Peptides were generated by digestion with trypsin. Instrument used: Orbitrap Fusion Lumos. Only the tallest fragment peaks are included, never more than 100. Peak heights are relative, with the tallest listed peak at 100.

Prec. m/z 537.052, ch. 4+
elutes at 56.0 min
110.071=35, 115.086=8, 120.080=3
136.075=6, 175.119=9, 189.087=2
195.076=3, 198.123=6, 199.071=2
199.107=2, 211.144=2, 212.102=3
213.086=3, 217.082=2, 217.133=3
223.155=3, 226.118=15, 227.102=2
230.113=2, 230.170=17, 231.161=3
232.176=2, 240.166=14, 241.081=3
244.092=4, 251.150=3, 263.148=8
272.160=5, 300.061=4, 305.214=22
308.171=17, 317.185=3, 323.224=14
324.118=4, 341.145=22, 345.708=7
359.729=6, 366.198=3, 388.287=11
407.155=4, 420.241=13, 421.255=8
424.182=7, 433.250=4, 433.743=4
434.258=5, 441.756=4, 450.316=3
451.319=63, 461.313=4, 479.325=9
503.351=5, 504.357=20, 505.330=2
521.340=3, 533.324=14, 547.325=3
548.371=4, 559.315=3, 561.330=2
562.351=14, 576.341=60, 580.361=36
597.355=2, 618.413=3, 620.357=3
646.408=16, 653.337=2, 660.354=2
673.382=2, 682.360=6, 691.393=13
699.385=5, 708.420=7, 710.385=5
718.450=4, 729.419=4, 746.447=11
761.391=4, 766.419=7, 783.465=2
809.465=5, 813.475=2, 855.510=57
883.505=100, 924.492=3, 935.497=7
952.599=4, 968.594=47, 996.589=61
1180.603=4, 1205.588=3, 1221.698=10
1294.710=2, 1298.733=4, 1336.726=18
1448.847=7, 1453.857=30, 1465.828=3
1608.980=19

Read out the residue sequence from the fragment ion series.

The precursor sits at m/z 537.052 with charge 4+, so the neutral mass is 2144.179 Da.

The y ions, taken from the C-terminus, build up from water plus a proton (19.018):
y1 451.319: +432.301 = K(+304.21)
y2 580.361: +129.042 = E
y3 708.420: +128.059 = Q
y4 809.465: +101.045 = T
y5 924.492: +115.027 = D
Difference between MH+ and the last y ion: 1220.69 = a gap that this step does not resolve

b-ion ladder, read starting at the N-terminus, from a single proton (1.007):
b1 461.313: +460.306 = R with the terminal +304.21
b2 576.341: +115.028 = a gap consistent with D
b4 746.447: +170.106 = a gap, perhaps A + V, or G + L/I
b5 883.505: +137.058 = H
b6 996.589: +113.084 = L/I
b8 1221.698: +225.109 = a gap, perhaps P + Q
b9 1336.726: +115.028 = D

Reading, N- to C-terminus: [+304.2071]-R(115.028 Da)(170.106 Da)HL(225.109 Da)DTQEK[+304.2071] (unresolved stretches are given as masses). Read L as L or I.

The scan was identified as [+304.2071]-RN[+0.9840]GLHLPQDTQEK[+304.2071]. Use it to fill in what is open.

N[+0.9840] weighs 115.027, for the gap of 115.028.
GL weighs 170.106, for the gap of 170.106.
PQ weighs 225.111, for the gap of 225.109.
Total: 2144.184 Da calculated, 2144.179 Da from the precursor.

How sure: high, 99%
Explained peaks:
  110.071 imm. H
  189.087 internal DT-CO
  198.123 internal PQ-CO
  199.071 internal DT-H2O
  211.144 internal LP
  212.102 internal TQ-H2O
  217.082 internal DT
  223.155 internal LH-CO
  226.118 internal PQ
  230.113 internal TQ
  231.161 b1++
  244.092 internal QD
  251.150 internal LH
  305.214 tag ion
  308.171 internal GLH
  317.185 b3++
  341.145 internal PQD
  345.708 y3-H2O++
  421.255 internal GLHL
  433.250 b5-H2O++
  433.743 b5-NH3++
  451.319 y1
  461.313 b1
  547.325 b7++
  559.315 b2-NH3
  562.351 y2-H2O
  576.341 b2
  580.361 y2
  660.354 b9-NH3++
  691.393 y3-NH3
  708.420 y3
  710.385 b10-H2O++
  718.450 a4
  729.419 b4-NH3
  746.447 b4
  809.465 y4
  855.510 a5
  883.505 b5
  924.492 y5
  968.594 a6
  996.589 b6
  1221.698 b8
  1336.726 b9